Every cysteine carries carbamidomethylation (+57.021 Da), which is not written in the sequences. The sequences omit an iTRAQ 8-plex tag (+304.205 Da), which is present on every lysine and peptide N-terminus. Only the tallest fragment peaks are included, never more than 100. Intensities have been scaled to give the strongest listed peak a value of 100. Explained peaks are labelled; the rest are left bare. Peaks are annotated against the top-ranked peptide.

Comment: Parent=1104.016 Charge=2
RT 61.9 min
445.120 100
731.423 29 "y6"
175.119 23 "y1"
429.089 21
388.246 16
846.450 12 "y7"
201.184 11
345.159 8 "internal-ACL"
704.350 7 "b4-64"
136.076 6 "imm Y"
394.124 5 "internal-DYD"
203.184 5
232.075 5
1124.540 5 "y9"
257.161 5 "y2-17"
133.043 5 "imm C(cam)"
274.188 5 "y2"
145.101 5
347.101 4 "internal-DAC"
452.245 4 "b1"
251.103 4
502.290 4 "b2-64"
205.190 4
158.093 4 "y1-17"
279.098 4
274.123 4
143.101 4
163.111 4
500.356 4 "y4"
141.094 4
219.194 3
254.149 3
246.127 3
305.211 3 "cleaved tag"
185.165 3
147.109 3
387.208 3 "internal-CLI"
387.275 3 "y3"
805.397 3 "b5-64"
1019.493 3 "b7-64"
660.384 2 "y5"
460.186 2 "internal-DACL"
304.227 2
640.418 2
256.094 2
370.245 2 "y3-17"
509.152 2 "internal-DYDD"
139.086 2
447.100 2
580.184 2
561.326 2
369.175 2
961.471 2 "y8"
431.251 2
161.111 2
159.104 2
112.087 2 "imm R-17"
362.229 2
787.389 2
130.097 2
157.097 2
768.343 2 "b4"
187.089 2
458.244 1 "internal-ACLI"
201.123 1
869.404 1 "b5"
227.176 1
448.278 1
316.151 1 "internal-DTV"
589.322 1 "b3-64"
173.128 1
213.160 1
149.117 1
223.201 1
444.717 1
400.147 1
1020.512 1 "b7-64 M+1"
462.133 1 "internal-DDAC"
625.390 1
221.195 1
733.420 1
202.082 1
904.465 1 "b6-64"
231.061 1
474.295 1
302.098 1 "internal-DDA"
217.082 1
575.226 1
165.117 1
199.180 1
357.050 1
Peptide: M[Oxidation]NSDTVDYDDACLIVR
Confidence: 99%
Modifications: oxidation on M1; Theoretical neutral mass: 2206.0189 Da; Source protein: Nipped-B protein (Nipbl, A0A0G2K0J4); Residues: 1737-1752

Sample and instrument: The sample derives from Rattus rattus. The protein sample was treated with trypsin for digestion. The measurements used LTQ Orbitrap Velos as the mass spectrometer and HCD for fragmentation.